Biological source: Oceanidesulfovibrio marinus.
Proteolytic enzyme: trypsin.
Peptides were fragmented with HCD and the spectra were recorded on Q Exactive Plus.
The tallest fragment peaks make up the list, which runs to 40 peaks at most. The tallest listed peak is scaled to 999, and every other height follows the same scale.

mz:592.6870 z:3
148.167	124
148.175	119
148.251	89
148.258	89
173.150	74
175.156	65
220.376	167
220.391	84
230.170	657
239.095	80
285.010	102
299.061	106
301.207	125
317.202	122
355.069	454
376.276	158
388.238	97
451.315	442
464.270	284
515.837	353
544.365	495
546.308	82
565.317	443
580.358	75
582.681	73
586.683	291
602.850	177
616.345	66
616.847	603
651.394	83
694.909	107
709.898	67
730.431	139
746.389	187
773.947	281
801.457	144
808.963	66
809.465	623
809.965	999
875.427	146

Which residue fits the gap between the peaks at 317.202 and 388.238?
That is a gap of 71.036, so it matches alanine (A) (residue mass 71.037).

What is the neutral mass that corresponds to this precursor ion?
1775.039 Da = 3 × (m/z − 1.00728).

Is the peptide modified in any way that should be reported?
Yes. What should be reported: a TMT 6/10/11-plex tag on the N-terminus, a TMT 6/10/11-plex tag on K8 and a TMT 6/10/11-plex tag on K11.

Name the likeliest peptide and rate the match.
[TMT6plex]-SASAAEEK[TMT6plex]PAK[TMT6plex] (0.99)

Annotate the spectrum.
376.276 -> y1 +K[TMT6plex]; 544.365 -> y3 +PA; 451.315 -> y4++ +K[TMT6plex]; 515.837 -> y5++ +E; 580.358 -> y6++ +E; 651.394 -> y8++ +AA; 694.909 -> y9++ +S; 730.431 -> y10++ +A; 317.202 -> b1 +[TMT6plex]-S; 388.238 -> b2 +A; 546.308 -> b4 +SA; 746.389 -> b6 +AE; 875.427 -> b7 +E; 616.847 -> b8++ +K[TMT6plex]; 586.683 -> p-H2O+++; 230.170 -> tag ion